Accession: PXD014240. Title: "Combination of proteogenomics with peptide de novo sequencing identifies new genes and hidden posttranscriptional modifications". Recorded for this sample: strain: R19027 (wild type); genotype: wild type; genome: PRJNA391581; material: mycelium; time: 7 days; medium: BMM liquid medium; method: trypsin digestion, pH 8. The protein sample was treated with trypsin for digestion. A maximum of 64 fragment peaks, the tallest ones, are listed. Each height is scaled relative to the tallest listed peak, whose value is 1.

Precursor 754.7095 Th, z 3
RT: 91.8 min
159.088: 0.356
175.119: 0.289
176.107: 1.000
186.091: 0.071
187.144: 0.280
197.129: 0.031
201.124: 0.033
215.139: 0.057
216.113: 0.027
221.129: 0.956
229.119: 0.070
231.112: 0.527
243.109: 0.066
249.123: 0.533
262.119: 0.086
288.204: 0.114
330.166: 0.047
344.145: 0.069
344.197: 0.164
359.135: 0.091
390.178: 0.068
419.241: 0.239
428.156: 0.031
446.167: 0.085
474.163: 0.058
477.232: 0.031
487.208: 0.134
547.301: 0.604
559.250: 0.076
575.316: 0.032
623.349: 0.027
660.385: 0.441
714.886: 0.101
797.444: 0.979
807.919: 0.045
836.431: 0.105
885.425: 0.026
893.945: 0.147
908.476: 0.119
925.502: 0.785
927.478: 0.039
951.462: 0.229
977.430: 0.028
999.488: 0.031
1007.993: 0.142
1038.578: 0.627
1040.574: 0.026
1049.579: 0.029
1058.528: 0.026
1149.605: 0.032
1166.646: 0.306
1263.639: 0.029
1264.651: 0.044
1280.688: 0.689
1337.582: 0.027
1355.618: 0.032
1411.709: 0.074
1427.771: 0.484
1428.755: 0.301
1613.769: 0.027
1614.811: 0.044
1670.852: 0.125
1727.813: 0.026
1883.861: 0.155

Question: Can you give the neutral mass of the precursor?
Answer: 2261.107 Da, found by subtracting 1.00728 from the m/z and multiplying the difference by 3.

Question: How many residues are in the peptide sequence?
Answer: The peptide has 18 residues.

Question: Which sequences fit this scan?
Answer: FTLDDGWFNQLQHIQMLR
Certainty: almost certain

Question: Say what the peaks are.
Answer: 175.119 y1; 288.204 y2; 419.241 y3; 547.301 y4; 660.385 y5; 797.444 y6; 925.502 y7; 1038.578 y8; 1166.646 y9; 1280.688 y10; 1670.852 y13; 249.123 b2; 477.232 b4; 908.476 y7-NH3; 575.316 y9-NH3^2; 231.112 b2-H2O; 344.197 b3-H2O; 221.129 a2; 187.144 int(TL-CO); 197.129 int(TL-H2O); 201.124 int(LD-CO); 215.139 int(TL); 229.119 int(LD); 243.109 int(NQ); 262.119 int(FN); 330.166 int(TLD); 344.145 int(LDD); 359.135 int(DGW); 390.178 int(FNQ); 474.163 int(DDGW)

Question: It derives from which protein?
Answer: Clustered mitochondria protein homolog (CLU1, A0A8S8ZTN5), residues 787 to 804.